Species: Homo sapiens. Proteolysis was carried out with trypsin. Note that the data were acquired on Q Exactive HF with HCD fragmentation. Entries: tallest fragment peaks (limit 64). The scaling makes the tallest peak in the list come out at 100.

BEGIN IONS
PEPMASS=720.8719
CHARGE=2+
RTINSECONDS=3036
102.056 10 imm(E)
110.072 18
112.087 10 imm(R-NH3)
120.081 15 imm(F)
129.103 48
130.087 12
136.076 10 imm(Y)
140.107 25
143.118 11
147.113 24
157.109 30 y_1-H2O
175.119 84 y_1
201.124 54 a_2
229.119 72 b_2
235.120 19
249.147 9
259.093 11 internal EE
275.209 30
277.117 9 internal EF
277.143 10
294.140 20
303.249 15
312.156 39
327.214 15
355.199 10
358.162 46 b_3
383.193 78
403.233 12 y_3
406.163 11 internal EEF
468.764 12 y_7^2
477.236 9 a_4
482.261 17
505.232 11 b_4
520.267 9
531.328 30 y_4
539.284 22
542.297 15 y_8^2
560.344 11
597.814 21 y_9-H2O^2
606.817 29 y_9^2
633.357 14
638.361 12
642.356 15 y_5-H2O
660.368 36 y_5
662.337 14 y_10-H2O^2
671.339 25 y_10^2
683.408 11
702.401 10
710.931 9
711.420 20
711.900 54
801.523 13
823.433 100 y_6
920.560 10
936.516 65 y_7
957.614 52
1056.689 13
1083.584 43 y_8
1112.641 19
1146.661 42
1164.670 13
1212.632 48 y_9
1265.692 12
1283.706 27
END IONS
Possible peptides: {"VEEFLYEKLDR": "99%"}
Modified residues: none | Formula: C66H101N15O21 | Monoisotopic mass: 1439.7296 Da | Precursor error: -0.3 ppm | Matched intensity: 52% | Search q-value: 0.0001
Probably co-isolated: RHPEYAVSVLLR (2+), giving b_4 520.27, y_8 920.56, y_10 1146.66, y_11 1283.71